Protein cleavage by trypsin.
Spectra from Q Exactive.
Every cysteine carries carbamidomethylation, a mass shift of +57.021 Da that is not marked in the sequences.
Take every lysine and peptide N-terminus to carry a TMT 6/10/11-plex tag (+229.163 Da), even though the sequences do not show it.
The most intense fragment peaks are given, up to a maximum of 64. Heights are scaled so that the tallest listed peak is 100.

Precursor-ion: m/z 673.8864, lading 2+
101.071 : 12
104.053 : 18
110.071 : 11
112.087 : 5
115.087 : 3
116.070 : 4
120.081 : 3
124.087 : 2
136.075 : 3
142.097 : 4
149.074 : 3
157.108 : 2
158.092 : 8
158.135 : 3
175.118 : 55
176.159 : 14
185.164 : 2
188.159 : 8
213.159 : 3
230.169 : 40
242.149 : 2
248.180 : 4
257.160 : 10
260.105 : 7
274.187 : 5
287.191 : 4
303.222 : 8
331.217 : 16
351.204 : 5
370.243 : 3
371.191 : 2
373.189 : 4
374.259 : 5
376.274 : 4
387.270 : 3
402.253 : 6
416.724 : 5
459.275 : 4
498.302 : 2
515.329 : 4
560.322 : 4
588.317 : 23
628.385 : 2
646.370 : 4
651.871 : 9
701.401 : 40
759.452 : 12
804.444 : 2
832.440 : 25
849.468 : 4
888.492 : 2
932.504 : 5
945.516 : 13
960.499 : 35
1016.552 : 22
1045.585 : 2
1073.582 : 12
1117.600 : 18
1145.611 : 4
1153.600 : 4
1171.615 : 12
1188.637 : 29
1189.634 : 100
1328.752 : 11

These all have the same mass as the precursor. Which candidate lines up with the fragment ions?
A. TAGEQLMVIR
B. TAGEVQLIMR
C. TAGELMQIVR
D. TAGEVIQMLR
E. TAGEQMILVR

Best fit: C

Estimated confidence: very strong, 99%
Annotated peaks: Imm-Q = 101.07; Imm-M = 104.05; Imm-R-NH3 = 112.09; y1-H2O = 157.11; y1-NH3 = 158.09; y1 = 175.12; internal-IV-CO = 185.16; internal-IV = 213.16; cleaved tag = 230.17; internal-QI = 242.15; y2-NH3 = 257.16; internal-MQ = 260.11; y2 = 274.19; a1 = 303.22; b1 = 331.22; y3-NH3 = 370.24; internal-AGEL = 371.19; internal-LMQ = 373.19; a2 = 374.26; y3 = 387.27; b2 = 402.25; b3 = 459.28; y4-NH3 = 498.30; y4 = 515.33; a4 = 560.32; b4 = 588.32; y5 = 646.37; b5 = 701.40; y6 = 759.45; a6 = 804.44; b6 = 832.44; y7 = 888.49; a7 = 932.50; y8 = 945.52; b7 = 960.50; y9 = 1016.55; a8 = 1045.59; b8 = 1073.58